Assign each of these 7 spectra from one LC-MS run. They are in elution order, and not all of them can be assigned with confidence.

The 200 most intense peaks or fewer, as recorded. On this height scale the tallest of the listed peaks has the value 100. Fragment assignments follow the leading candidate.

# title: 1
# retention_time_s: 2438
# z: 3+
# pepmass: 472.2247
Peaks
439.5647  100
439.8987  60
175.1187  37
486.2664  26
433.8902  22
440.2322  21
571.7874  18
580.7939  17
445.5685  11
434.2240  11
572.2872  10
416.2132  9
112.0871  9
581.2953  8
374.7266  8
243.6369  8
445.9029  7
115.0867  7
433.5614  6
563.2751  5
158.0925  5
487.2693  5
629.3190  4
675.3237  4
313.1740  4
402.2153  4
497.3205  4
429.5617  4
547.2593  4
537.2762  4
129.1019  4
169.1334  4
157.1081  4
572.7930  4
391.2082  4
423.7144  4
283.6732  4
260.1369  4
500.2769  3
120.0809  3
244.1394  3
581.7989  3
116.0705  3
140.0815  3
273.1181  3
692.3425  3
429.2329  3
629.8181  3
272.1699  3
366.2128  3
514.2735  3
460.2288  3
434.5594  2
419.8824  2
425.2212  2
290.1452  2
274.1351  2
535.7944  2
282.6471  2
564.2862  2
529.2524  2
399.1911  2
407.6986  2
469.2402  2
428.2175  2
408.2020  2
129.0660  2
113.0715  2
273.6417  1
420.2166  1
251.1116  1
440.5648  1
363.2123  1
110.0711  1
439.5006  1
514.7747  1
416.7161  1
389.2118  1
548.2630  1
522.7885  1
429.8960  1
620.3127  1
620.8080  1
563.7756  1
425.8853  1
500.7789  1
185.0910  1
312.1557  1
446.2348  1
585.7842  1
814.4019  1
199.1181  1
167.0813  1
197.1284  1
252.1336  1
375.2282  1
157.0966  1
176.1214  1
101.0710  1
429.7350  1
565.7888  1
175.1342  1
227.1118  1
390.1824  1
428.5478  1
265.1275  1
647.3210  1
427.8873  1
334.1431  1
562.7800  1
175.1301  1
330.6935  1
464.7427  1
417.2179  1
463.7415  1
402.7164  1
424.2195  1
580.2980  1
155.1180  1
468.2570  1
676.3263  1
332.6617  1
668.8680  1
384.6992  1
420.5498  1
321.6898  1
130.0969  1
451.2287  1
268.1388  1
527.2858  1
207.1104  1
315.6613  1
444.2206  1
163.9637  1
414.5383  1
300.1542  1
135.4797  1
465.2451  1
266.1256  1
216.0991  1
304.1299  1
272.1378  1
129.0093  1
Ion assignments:
| m/z | ion |
|---|---|
| 175.1187 | y1 +R |
| 290.1452 | y2 +D |
| 389.2118 | y3 +V |
| 486.2664 | y4 +P |
| 243.6369 | y4^2 |
| 321.6898 | y5^2 +R |
| 429.2329 | y7^2 +SQ |
| 391.2082 | b3 +RSF |
| 157.1081 | y1-18 |
| 158.0925 | y1-17 |
| 272.1378 | y2-18 |
| 273.1181 | y2-17 |
| 468.2570 | y4-18 |
| 469.2402 | y4-17 |
| 313.1740 | y5-17^2 |
| 463.7415 | y8-98^2 |
| 537.2762 | y9-98^2 |
| 580.7939 | y10-98^2 |
| 227.1118 | b2-17 |
| 460.2288 | b4-98 |
| 547.2593 | b5-98 |
| 274.1351 | b5-98^2 |
| 675.3237 | b6-98 |
| 416.2132 | b7-98^2 |
| 464.7427 | b8-98^2 |
| 514.2735 | b9-98^2 |
| 571.7874 | b10-98^2 |
| 363.2123 | a3 |
| 439.5647 | prec-98^3 |
| 169.1334 | int(PV-28) |
| 197.1284 | int(PV) |
| 216.0991 | int(SQ) |
| 312.1557 | int(PVD) |
| 101.0710 | immonium Q |
| 112.0871 | immonium R-17 |
| 120.0809 | immonium F |
| 176.1214 | y1 isotope |
| 244.1394 | y4^2 isotope |
| 416.7161 | b7-98^2 isotope |
| 417.2179 | b7-98^2 2nd isotope |
| 429.7350 | y7^2 isotope |
| 439.8987 | prec-98^3 isotope |
| 440.2322 | prec-98^3 2nd isotope |
| 440.5648 | prec-98^3 3rd isotope |
| 465.2451 | b8-98^2 isotope |
| 487.2693 | y4 isotope |
| 514.7747 | b9-98^2 isotope |
| 548.2630 | b5-98 isotope |
| 572.2872 | b10-98^2 isotope |
| 572.7930 | b10-98^2 2nd isotope |
| 581.2953 | y10-98^2 isotope |
| 581.7989 | y10-98^2 2nd isotope |
| 676.3263 | b6-98 isotope |
Possible peptides:
- RSFS[+79.9663]SQRPVDR: 90%
- RSFSS[+79.9663]QRPVDR: 5%
Precursor neutral mass: 1413.652 Da

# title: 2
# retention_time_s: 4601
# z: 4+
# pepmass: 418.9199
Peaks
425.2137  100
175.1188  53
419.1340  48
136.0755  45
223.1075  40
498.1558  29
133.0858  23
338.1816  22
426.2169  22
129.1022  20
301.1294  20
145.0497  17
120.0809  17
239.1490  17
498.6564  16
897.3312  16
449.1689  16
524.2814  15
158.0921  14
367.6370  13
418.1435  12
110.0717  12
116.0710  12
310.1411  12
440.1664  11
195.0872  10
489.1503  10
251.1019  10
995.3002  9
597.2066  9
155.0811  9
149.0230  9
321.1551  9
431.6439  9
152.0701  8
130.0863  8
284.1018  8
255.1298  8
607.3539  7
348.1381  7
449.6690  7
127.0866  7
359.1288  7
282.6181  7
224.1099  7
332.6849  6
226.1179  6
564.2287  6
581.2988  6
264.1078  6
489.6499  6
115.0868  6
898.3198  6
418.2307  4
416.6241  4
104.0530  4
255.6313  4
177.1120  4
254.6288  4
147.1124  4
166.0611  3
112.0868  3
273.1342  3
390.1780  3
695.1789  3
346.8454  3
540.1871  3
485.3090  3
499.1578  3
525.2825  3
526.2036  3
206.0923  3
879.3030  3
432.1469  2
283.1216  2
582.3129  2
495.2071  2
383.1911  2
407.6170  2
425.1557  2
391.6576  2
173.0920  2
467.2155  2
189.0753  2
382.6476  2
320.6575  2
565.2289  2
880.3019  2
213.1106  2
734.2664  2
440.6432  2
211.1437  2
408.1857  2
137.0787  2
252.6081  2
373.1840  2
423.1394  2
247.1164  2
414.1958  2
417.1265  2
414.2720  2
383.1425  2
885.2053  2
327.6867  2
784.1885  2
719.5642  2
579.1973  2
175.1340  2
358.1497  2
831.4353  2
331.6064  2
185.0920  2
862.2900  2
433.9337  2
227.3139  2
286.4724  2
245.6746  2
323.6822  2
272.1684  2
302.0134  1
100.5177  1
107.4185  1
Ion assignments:
| m/z | ion |
|---|---|
| 175.1188 | y1 +R |
| 338.1816 | y2 +Y |
| 425.2137 | y3 +S |
| 213.1106 | y3^2 |
| 524.2814 | y4 +V |
| 581.2988 | y5 +G |
| 301.1294 | b2 +YH |
| 358.1497 | b3 +G |
| 495.2071 | b4 +H |
| 331.6064 | b5^2 +S[+79.9663] |
| 440.6432 | b7^2 +MS |
| 995.3002 | b8 +D |
| 498.1558 | b8^2 |
| 158.0921 | y1-17 |
| 321.1551 | y2-17 |
| 408.1857 | y3-17 |
| 564.2287 | b5-98 |
| 282.6181 | b5-98^2 |
| 348.1381 | b6-98^2 |
| 391.6576 | b7-98^2 |
| 897.3312 | b8-98 |
| 449.1689 | b8-98^2 |
| 489.1503 | b8-18^2 |
| 526.2036 | b10-98^2 |
| 273.1342 | a2 |
| 467.2155 | a4 |
| 127.0866 | int(PG-28) |
| 155.0811 | int(PG) |
| 195.0872 | int(HG) |
| 223.1075 | int(SY-28) |
| 251.1019 | int(SY) |
| 104.0530 | immonium M |
| 110.0717 | immonium H |
| 112.0868 | immonium R-17 |
| 136.0755 | immonium Y |
| 137.0787 | immonium Y isotope |
| 224.1099 | int(SY-28) isotope |
| 283.1216 | b5-98^2 isotope |
| 426.2169 | y3 isotope |
| 449.6690 | b8-98^2 isotope |
| 489.6499 | b8-18^2 isotope |
| 498.6564 | b8^2 isotope |
| 499.1578 | b8^2 2nd isotope |
| 525.2825 | y4 isotope |
| 565.2289 | b5-98 isotope |
Possible peptides:
- YHGHS[+79.9663]MSDPGVSYR: 99%
Precursor neutral mass: 1671.650 Da

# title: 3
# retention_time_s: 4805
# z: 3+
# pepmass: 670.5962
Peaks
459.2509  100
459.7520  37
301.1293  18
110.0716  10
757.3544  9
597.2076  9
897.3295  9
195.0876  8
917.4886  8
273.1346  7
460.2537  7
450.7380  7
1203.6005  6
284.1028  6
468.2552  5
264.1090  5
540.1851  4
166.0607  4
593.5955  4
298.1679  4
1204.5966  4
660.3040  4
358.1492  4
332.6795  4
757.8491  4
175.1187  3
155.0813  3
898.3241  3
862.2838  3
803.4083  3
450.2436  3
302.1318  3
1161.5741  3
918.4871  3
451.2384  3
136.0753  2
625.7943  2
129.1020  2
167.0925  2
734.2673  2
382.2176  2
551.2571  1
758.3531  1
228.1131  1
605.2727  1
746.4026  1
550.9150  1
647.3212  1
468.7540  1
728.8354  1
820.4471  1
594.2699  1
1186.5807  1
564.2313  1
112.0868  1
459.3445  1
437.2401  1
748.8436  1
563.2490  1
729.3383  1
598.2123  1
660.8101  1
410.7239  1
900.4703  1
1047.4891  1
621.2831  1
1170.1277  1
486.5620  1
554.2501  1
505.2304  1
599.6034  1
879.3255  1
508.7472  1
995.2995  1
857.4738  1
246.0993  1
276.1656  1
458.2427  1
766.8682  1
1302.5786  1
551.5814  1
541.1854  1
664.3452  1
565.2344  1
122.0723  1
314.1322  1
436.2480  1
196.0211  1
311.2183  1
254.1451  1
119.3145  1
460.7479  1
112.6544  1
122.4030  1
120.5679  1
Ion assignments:
| m/z | ion |
|---|---|
| 175.1187 | y1 +R |
| 276.1656 | y2 +T |
| 298.1679 | y4^2 +YR |
| 301.1293 | b2 +YH |
| 358.1492 | b3 +G |
| 995.2995 | b8 |
| 664.3452 | y5-98 |
| 332.6795 | y5-98^2 |
| 382.2176 | y6-98^2 |
| 820.4471 | y7-98 |
| 410.7239 | y7-98^2 |
| 917.4886 | y8-98 |
| 459.2509 | y8-98^2 |
| 625.7943 | y11-98^2 |
| 564.2313 | b5-98 |
| 862.2838 | b7-18 |
| 897.3295 | b8-98 |
| 273.1346 | a2 |
| 155.0813 | int(PG) |
| 167.0925 | int(HG-28) |
| 195.0876 | int(HG) |
| 110.0716 | immonium H |
| 112.0868 | immonium R-17 |
| 136.0753 | immonium Y |
| 302.1318 | b2 isotope |
| 459.7520 | y8-98^2 isotope |
| 460.2537 | y8-98^2 2nd isotope |
| 565.2344 | b5-98 isotope |
| 918.4871 | y8-98 isotope |
Possible peptides:
- YHGHS[+79.9663]MSDPGVS[+79.9663]YRTR: 75%
- YHGHSMS[+79.9663]DPGVS[+79.9663]YRTR: 15%
- YHGHS[+79.9663]MSDPGVSYRT[+79.9663]R: 5%
Precursor neutral mass: 2008.767 Da

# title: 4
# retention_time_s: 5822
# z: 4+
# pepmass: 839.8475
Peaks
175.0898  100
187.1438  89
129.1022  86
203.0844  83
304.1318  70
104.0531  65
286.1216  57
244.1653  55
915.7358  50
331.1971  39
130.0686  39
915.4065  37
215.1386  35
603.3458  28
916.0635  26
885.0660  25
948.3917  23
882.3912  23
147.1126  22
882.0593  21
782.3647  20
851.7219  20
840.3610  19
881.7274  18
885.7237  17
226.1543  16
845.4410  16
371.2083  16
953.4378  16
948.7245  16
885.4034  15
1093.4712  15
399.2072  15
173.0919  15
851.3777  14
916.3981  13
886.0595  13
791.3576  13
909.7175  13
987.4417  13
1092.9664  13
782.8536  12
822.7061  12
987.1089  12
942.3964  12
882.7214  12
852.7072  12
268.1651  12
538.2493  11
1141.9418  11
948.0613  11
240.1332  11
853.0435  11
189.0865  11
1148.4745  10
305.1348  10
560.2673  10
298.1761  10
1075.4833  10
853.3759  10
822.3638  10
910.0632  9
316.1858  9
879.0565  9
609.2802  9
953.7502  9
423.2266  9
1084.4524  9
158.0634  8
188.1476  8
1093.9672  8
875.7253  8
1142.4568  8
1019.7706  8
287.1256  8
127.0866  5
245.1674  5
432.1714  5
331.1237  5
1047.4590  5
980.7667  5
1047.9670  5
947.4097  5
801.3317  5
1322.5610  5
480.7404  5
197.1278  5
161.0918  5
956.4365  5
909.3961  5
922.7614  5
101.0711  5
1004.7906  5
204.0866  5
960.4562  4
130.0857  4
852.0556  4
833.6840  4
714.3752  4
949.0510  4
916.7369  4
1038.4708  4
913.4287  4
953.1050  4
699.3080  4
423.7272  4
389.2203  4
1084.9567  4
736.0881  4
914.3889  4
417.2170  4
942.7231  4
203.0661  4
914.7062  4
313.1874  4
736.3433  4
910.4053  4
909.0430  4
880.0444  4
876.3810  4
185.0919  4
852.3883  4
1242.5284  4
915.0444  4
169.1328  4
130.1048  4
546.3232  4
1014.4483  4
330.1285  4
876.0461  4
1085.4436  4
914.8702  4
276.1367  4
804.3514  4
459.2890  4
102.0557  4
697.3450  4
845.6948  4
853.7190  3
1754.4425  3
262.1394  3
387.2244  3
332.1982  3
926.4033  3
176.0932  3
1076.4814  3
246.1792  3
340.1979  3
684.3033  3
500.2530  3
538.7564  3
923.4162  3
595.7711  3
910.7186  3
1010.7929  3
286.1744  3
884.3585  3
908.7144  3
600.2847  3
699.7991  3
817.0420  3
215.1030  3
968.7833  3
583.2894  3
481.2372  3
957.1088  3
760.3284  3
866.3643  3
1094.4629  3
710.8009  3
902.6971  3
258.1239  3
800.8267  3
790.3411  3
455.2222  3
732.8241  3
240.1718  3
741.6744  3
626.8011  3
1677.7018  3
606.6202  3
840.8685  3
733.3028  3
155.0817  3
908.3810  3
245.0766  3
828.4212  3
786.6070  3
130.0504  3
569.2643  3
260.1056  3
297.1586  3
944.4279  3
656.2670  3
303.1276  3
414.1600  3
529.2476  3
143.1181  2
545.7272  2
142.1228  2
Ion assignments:
| m/z | ion |
|---|---|
| 147.1126 | y1 +K |
| 244.1653 | y2 +P |
| 331.1971 | y3 +S |
| 459.2890 | y4 +K |
| 546.3232 | y5 +S |
| 603.3458 | y6 +G |
| 845.4410 | y8 +NQ |
| 423.2266 | y8^2 |
| 480.7404 | y9^2 +D |
| 538.2493 | y10^2 +D |
| 595.7711 | y11^2 +D |
| 203.0844 | b2 +MA |
| 304.1318 | b3 +T |
| 417.2170 | b4 +L |
| 129.1022 | y1-18 |
| 130.0857 | y1-17 |
| 226.1543 | y2-18 |
| 313.1874 | y3-18 |
| 714.3752 | y7-17 |
| 828.4212 | y8-17 |
| 529.2476 | y10-18^2 |
| 286.1216 | b3-18 |
| 399.2072 | b4-18 |
| 500.2530 | b5-18 |
| 175.0898 | a2 |
| 276.1367 | a3 |
| 389.2203 | a4 |
| 155.0817 | int(AT-18) |
| 173.0919 | int(AT) |
| 185.0919 | int(SP) |
| 187.1438 | int(TL-28) |
| 197.1278 | int(TL-18) |
| 203.0661 | int(SD) |
| 215.1386 | int(TL) |
| 268.1651 | int(ATL-18) |
| 286.1744 | int(ATL) |
| 298.1761 | int(TLT-18) |
| 316.1858 | int(TLT) |
| 340.1979 | int(KPN) |
| 387.2244 | int(ATLT) |
| 455.2222 | int(PNKD) |
| 697.3450 | int(PNKDLE) |
| 101.0711 | immonium Q |
| 102.0557 | immonium E |
| 104.0531 | immonium M |
| 176.0932 | a2 isotope |
| 188.1476 | int(TL-28) isotope |
| 204.0866 | b2 isotope |
| 245.1674 | y2 isotope |
| 287.1256 | b3-18 isotope |
| 305.1348 | b3 isotope |
| 332.1982 | y3 isotope |
| 423.7272 | y8^2 isotope |
Possible peptides:
- MATLTS[+79.9663]GGEKPNKDLES[+79.9663]C[+57.0215]SDDDNQGSKSPK: 40%
- MATLTSGGEKPNKDLES[+79.9663]C[+57.0215]S[+79.9663]DDDNQGSKSPK: 25%
- MATLTS[+79.9663]GGEKPNKDLESC[+57.0215]S[+79.9663]DDDNQGSKSPK: 10%
- MATLT[+79.9663]SGGEKPNKDLES[+79.9663]C[+57.0215]SDDDNQGSKSPK: 10%
Precursor neutral mass: 3355.361 Da

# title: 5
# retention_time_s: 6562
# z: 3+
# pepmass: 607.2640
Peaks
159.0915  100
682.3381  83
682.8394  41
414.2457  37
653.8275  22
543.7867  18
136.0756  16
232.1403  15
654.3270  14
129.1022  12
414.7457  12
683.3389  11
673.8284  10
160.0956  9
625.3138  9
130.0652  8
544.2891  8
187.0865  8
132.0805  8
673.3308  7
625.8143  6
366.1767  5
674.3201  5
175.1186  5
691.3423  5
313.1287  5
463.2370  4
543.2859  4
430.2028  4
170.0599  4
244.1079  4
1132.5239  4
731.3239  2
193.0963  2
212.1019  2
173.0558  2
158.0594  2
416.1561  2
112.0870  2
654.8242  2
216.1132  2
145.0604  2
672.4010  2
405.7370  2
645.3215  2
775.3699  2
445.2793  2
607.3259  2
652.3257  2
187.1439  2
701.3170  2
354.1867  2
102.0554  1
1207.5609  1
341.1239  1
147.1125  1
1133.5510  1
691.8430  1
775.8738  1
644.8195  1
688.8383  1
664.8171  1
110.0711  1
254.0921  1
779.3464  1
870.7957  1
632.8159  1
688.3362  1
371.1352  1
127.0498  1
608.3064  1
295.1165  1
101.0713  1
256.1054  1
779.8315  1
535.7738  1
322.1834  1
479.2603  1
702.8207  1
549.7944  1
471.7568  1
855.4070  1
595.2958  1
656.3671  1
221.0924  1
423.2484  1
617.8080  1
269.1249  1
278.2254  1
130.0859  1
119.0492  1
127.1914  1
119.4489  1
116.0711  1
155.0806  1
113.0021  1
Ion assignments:
| m/z | ion |
|---|---|
| 175.1186 | y1 +R |
| 232.1403 | y2 +G |
| 463.2370 | y7^2 |
| 702.8207 | y12^2 |
| 731.3239 | y13^2 +G |
| 173.0558 | b2 +DG |
| 416.1561 | b4 +WG |
| 430.2028 | y4-98 |
| 543.2859 | y5-98 |
| 414.2457 | y7-98^2 |
| 471.7568 | y8-98^2 |
| 543.7867 | y10-98^2 |
| 625.3138 | y11-98^2 |
| 653.8275 | y12-98^2 |
| 682.3381 | y13-98^2 |
| 775.3699 | y14-98^2 |
| 341.1239 | b3-18 |
| 145.0604 | a2 |
| 193.0963 | int(GY-28) |
| 216.1132 | int(GW-28) |
| 221.0924 | int(GY) |
| 244.1079 | int(GW) |
| 102.0554 | immonium E |
| 112.0870 | immonium R-17 |
| 136.0756 | immonium Y |
| 159.0915 | immonium W |
| 160.0956 | immonium W isotope |
| 414.7457 | y7-98^2 isotope |
| 544.2891 | y10-98^2 isotope |
| 625.8143 | y11-98^2 isotope |
| 654.3270 | y12-98^2 isotope |
| 654.8242 | y12-98^2 2nd isotope |
| 682.8394 | y13-98^2 isotope |
| 683.3389 | y13-98^2 2nd isotope |
| 775.8738 | y14-98^2 isotope |
Possible peptides:
- DGWGGYGSDKRLS[+79.9663]EGR: 99%
Precursor neutral mass: 1818.770 Da

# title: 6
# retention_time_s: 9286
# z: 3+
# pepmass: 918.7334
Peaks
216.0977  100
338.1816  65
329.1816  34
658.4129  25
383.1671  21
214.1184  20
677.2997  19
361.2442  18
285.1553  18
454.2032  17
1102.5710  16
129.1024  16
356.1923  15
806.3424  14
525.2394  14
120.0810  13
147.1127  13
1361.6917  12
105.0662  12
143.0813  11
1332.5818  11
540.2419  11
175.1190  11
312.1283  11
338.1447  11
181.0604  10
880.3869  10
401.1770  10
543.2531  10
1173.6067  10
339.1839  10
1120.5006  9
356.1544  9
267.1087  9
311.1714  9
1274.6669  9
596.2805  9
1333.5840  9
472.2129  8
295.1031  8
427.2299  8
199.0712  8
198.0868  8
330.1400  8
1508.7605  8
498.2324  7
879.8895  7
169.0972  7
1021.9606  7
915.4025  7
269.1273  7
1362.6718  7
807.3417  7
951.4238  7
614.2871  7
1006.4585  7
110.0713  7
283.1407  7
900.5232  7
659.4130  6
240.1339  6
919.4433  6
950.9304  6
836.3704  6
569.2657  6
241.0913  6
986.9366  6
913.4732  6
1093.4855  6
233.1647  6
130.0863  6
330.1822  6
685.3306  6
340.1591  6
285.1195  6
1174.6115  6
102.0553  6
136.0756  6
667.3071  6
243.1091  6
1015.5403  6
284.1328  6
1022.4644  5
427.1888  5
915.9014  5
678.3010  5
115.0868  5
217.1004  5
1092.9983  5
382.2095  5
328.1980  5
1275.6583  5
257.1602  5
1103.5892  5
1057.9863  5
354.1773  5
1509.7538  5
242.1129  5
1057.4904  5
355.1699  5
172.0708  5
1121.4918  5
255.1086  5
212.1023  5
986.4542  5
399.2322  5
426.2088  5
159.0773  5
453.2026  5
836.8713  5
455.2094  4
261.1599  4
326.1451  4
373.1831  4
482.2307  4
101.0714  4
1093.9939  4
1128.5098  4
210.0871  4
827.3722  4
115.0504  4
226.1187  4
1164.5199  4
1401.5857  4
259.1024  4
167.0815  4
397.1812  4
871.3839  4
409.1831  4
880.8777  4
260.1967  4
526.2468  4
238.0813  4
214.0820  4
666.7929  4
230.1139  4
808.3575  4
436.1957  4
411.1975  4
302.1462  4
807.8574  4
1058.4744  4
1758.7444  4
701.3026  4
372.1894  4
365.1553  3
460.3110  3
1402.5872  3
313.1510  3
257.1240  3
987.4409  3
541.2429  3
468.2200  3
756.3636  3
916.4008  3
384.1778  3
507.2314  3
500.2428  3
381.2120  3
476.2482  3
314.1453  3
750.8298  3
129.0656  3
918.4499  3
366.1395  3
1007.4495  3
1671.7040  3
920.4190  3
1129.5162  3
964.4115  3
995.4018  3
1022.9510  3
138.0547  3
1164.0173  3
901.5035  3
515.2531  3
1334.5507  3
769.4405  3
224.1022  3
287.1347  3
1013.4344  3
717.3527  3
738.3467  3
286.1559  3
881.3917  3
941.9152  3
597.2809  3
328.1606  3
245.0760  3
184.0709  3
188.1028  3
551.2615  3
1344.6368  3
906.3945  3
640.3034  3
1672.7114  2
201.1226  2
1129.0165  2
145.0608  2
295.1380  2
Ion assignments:
| m/z | ion |
|---|---|
| 175.1190 | y1 +R |
| 338.1816 | y2 +Y |
| 540.2419 | y4 +SD |
| 677.2997 | y5 +H |
| 806.3424 | y6 +E |
| 1006.4585 | y8 +SI |
| 1120.5006 | y9 +N |
| 1332.5818 | y11 +PD |
| 666.7929 | y11^2 |
| 115.0504 | b2 +GG |
| 172.0708 | b3 +G |
| 259.1024 | b4 +S |
| 330.1400 | b5 +A |
| 401.1770 | b6 +A |
| 472.2129 | b7 +A |
| 543.2531 | b8 +A |
| 614.2871 | b9 +A |
| 685.3306 | b10 +A |
| 756.3636 | b11 +A |
| 701.3026 | y12-98^2 |
| 807.8574 | y15-98^2 |
| 836.3704 | y16-98^2 |
| 879.8895 | y17-98^2 |
| 915.4025 | y18-98^2 |
| 950.9304 | y19-98^2 |
| 1021.9606 | y21-98^2 |
| 1092.9983 | y23-98^2 |
| 1128.5098 | y24-98^2 |
| 241.0913 | b4-18 |
| 312.1283 | b5-18 |
| 383.1671 | b6-18 |
| 454.2032 | b7-18 |
| 525.2394 | b8-18 |
| 596.2805 | b9-18 |
| 738.3467 | b11-18 |
| 302.1462 | a5 |
| 373.1831 | a6 |
| 515.2531 | a8 |
| 198.0868 | int(GSA-18) |
| 212.1023 | int(SAA-18) |
| 214.1184 | int(AAA) |
| 216.0977 | int(GSA) |
| 230.1139 | int(SAA) |
| 285.1553 | int(AAAA) |
| 287.1347 | int(GSAA) |
| 102.0553 | immonium E |
| 110.0713 | immonium H |
| 136.0756 | immonium Y |
| 217.1004 | int(GSA) isotope |
| 286.1559 | int(AAAA) isotope |
| 339.1839 | y2 isotope |
| 455.2094 | b7-18 isotope |
| 526.2468 | b8-18 isotope |
| 541.2429 | y4 isotope |
| 597.2809 | b9-18 isotope |
| 678.3010 | y5 isotope |
| 807.3417 | y6 isotope |
| 808.3575 | y15-98^2 isotope |
| 836.8713 | y16-98^2 isotope |
| 880.3869 | y17-98^2 isotope |
| 915.9014 | y18-98^2 isotope |
| 916.4008 | y18-98^2 2nd isotope |
| 951.4238 | y19-98^2 isotope |
| 1022.4644 | y21-98^2 isotope |
| 1129.0165 | y24-98^2 isotope |
| 1129.5162 | y24-98^2 2nd isotope |
| 1333.5840 | y11 isotope |
Possible peptides:
- GGGSAAAAAAAAASGGGVS[+79.9663]PDNSIEHSDYR: 95%
Precursor neutral mass: 2753.178 Da

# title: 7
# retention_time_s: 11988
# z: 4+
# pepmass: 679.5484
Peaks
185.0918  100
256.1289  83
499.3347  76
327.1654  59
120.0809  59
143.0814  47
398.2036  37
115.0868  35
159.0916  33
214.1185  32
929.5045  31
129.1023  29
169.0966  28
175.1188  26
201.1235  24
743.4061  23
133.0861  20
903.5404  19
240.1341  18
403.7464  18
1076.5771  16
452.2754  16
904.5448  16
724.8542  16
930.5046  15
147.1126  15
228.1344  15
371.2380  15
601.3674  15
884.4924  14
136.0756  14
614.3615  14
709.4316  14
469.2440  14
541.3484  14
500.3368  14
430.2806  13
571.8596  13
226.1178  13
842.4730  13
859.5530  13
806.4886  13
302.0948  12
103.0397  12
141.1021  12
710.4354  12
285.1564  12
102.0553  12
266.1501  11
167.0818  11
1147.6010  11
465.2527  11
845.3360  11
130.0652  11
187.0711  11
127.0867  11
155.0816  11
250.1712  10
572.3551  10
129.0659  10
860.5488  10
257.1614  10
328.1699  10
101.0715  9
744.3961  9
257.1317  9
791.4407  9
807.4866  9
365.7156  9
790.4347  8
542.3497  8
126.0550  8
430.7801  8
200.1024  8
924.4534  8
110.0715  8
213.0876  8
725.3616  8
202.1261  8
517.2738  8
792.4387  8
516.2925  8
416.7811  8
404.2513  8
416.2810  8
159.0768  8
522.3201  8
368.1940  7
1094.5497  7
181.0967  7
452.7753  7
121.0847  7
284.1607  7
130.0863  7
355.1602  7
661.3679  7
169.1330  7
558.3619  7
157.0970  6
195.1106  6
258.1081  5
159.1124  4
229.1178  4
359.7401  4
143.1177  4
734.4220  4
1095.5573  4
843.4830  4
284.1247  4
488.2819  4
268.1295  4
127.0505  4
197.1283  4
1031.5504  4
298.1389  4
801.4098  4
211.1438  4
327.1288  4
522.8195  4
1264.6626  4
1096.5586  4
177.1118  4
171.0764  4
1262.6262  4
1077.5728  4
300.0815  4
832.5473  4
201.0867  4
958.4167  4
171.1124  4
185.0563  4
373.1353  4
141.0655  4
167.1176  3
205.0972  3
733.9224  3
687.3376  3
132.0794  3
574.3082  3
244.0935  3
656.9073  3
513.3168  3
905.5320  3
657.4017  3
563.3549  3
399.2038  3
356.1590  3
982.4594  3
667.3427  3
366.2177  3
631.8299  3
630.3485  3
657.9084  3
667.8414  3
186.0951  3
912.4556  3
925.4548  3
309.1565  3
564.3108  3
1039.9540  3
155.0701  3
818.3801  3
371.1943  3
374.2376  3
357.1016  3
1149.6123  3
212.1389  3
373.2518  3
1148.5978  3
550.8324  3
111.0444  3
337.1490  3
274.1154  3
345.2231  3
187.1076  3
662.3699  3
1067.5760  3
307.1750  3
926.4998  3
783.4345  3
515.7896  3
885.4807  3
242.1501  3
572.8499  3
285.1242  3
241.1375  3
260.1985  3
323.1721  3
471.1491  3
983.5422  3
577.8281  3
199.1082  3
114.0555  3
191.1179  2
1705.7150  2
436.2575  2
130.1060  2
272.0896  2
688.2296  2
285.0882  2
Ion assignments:
| m/z | ion |
|---|---|
| 147.1126 | y1 +K |
| 499.3347 | y4 +PVR |
| 250.1712 | y4^2 |
| 167.1176 | y4^3 |
| 614.3615 | y5 +D |
| 743.4061 | y6 +E |
| 842.4730 | y7 +V |
| 929.5045 | y8 +S |
| 465.2527 | y8^2 |
| 1076.5771 | y9 +F |
| 1147.6010 | y10 +A |
| 574.3082 | y10^2 |
| 1262.6262 | y11 +D |
| 667.3427 | y12^2 +A |
| 724.8542 | y13^2 +D |
| 114.0555 | b1 +[+42.0106]-A |
| 185.0918 | b2 +A |
| 256.1289 | b3 +A |
| 327.1654 | b4 +A |
| 398.2036 | b5 +A |
| 469.2440 | b6 +A |
| 129.1023 | y1-18 |
| 130.0863 | y1-17 |
| 167.0818 | b2-18 |
| 309.1565 | b4-18 |
| 157.0970 | a2 |
| 228.1344 | a3 |
| 101.0715 | int(AG-28) |
| 115.0868 | int(AA-28) |
| 129.0659 | int(AG) |
| 143.0814 | int(AA) |
| 159.0768 | int(DA-28) |
| 159.1124 | int(SV-28) |
| 169.0966 | int(SV-18) |
| 169.1330 | int(PV-28) |
| 187.0711 | int(DA) |
| 187.1076 | int(SV) |
| 197.1283 | int(PV) |
| 200.1024 | int(AAG) |
| 201.1235 | int(VE-28) |
| 213.0876 | int(DP) |
| 214.1185 | int(AAA) |
| 229.1178 | int(VE) |
| 244.0935 | int(AGD) |
| 258.1081 | int(ADA) |
| 285.1564 | int(AAAA) |
| 373.1353 | int(DADA) |
| 102.0553 | immonium E |
| 120.0809 | immonium F |
| 159.0916 | immonium W |
| 121.0847 | immonium F isotope |
| 130.1060 | y1-18 isotope |
| 186.0951 | b2 isotope |
| 202.1261 | int(VE-28) isotope |
| 257.1317 | b3 isotope |
| 328.1699 | b4 isotope |
| 399.2038 | b5 isotope |
| 500.3368 | y4 isotope |
| 667.8414 | y12^2 isotope |
| 725.3616 | y13^2 isotope |
| 843.4830 | y7 isotope |
| 930.5046 | y8 isotope |
| 1077.5728 | y9 isotope |
| 1148.5978 | y10 isotope |
Possible peptides:
- [+42.0106]-AAAAAAAGDS[+79.9663]DSWDADAFSVEDPVRK: 55%
- [+42.0106]-AAAAAAAGDSDS[+79.9663]WDADAFSVEDPVRK: 40%
Precursor neutral mass: 2714.164 Da

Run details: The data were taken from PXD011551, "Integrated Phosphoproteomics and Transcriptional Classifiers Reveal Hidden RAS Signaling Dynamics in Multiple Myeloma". Sample: Homo sapiens. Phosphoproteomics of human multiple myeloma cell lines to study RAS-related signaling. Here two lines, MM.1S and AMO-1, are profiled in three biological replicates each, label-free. Recorded for this sample: health: multiple myeloma; strain: AMO-1; extract: phosphopeptide enrichment (Fe3+-IMAC). The sample was digested using trypsin. Measured on Q Exactive Plus (HCD).